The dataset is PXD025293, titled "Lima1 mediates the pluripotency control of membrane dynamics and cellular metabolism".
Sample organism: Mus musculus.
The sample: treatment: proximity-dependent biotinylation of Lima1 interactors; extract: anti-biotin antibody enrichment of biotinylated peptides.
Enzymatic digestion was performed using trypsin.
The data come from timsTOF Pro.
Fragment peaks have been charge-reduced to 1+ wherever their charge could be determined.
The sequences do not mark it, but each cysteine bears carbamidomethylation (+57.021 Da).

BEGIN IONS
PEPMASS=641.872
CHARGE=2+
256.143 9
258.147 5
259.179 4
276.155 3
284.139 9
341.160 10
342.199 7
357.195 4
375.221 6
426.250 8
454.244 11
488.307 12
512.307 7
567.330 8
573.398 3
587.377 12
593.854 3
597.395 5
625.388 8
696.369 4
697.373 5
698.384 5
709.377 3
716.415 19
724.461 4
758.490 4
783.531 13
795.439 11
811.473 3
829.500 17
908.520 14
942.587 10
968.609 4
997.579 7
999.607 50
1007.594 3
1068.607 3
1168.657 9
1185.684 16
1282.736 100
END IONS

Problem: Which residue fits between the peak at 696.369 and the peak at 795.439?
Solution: That is a gap of 99.070, so it matches valine (V) (residue mass 99.068).

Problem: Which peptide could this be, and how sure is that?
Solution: PWGLLEVLVEK [secure]

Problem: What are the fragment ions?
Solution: 256.143 -> a2 | 258.147 -> y2-H2O | 276.155 -> y2 | 284.139 -> b2 | 341.160 -> b3 | 342.199 -> int(LEV) | 375.221 -> y3 | 426.250 -> a4 | 454.244 -> b4 | 488.307 -> y4 | 567.330 -> b5 | 587.377 -> y5 | 696.369 -> b6 | 716.415 -> y6 | 795.439 -> b7 | 829.500 -> y7 | 908.520 -> b8 | 942.587 -> y8 | 999.607 -> y9 | 1007.594 -> b9 | 1168.657 -> y10-NH3 | 1185.684 -> y10 | 1282.736 -> parent

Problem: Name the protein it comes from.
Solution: SRSF protein kinase 1 (Srpk1, O70551), residues 598 to 608.

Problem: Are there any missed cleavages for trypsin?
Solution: Missed sites: 0.

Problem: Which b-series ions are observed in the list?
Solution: b2, b3, b4, b5, b6, b7, b8 and b9.